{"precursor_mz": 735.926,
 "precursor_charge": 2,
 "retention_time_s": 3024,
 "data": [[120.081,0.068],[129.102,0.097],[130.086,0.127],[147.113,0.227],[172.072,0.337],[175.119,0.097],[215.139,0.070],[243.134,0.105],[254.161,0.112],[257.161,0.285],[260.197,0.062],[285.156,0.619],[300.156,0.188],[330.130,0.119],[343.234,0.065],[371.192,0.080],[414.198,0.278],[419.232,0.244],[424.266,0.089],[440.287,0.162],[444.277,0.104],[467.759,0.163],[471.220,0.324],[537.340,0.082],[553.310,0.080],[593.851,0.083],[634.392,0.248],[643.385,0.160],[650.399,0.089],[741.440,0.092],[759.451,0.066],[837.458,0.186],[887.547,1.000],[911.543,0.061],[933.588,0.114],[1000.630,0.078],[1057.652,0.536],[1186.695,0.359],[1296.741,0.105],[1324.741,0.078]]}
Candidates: {"[Carbamyl]-GALEGLPRPPPPVK": 0.99}
Modified residues: carbamylation on the N-terminus
Molecular formula: C67H111N19O18
Monoisotopic mass: 1469.8354 Da
Intensity explained: 88%
Cleavages seen: 10 of 13
Taxon: Homo sapiens
Observed mass: 1469.837 Da
Order not shown by the fragments: G1-A2, P7-R8, P12-V13
Ions assigned: {"129.102": "y1-H2O", "130.086": "y1-NH3", "147.113": "y1", "172.072": "b2", "215.139": "internal-LE-CO", "243.134": "internal-LE", "254.161": "internal-PR", "257.161": "a3", "285.156": "b3", "300.156": "internal-LEG", "343.234": "y3", "371.192": "internal-ALEG", "414.198": "b4", "419.232": "b8++", "424.266": "internal-GLPR", "440.287": "y4", "444.277": "y8++", "467.759": "b9++", "471.220": "b5", "537.340": "y5", "593.851": "y11++", "634.392": "y6", "650.399": "y12++", "837.458": "b8", "887.547": "y8", "1000.630": "y9", "1057.652": "y10", "1186.695": "y11", "1296.741": "a13", "1324.741": "b13"}

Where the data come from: Derived from Homo sapiens. Recorded for this sample: clinical group: histologically normal; time: adult; material: CD4+ T cells; extract: basic reversed-phase peptide fractionation; method: basic reversed-phase fractionation, LTQ Orbitrap Elite; fraction: 12. enzyme=trypsin. Ion dissociation was performed by HCD.